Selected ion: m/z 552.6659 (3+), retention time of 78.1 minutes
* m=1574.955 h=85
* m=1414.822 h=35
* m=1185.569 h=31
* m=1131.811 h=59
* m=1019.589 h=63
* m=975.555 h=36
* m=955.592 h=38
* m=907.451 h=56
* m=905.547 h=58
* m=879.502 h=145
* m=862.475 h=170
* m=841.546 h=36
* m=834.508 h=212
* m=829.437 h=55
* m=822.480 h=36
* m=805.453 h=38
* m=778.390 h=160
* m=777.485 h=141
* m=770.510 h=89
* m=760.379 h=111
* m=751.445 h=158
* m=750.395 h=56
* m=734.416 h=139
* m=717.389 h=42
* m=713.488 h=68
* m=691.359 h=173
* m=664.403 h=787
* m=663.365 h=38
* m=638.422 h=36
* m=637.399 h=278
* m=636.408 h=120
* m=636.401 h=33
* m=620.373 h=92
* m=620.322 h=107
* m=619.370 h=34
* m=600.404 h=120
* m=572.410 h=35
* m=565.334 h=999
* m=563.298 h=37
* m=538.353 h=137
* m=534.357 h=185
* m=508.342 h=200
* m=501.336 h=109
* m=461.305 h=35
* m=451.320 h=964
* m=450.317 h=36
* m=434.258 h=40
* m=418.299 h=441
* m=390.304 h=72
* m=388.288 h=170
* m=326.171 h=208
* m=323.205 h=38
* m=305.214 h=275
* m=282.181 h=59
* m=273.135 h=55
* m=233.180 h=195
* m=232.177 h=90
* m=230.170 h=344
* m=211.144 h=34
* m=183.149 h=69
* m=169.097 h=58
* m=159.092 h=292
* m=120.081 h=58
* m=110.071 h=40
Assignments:
* 159.092 = imm W
* 305.214 = tag ion
* 390.304 = a1
* 418.299 = b1
* 451.320 = y1
* 501.336 = b2-CH4SO
* 565.334 = b2
* 600.404 = b3-CH4SO
* 620.373 = y2-NH3
* 636.408 = a3
* 637.399 = y2
* 664.403 = b3
* 713.488 = b4-CH4SO
* 734.416 = y3-NH3
* 751.445 = y3
* 770.510 = b5-CH4SO
* 777.485 = b4
* 805.453 = y4-NH3
* 822.480 = y4
* 834.508 = b5
* 841.546 = b6-CH4SO
* 862.475 = y5-NH3
* 879.502 = y5
* 905.547 = b6
* 955.592 = b7-CH4SO
* 975.555 = y6-NH3
* 1019.589 = b7
Proposed peptide: [TMTpro]-IM[Oxidation]VLGANWK[TMTpro] [99%]
PTMs: a TMTpro tag on the N-terminus, oxidation on M2 and a TMTpro tag on K9
Chemical formula: C64[13C]14H128N14[15N]4O18S
Explained intensity: 65%
Bonds covered: 8 of 8
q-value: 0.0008

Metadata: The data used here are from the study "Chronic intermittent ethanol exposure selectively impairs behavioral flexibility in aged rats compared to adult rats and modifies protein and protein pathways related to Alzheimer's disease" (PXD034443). Organism of origin: Rattus norvegicus. Sample conditions: material: hippocampus; time: aged (70 weeks old at start); tmt mix: ethanol gavage and water gavage rats; fraction: 4. Protein cleavage by trypsin. Instrument for these spectra: Q Exactive HF.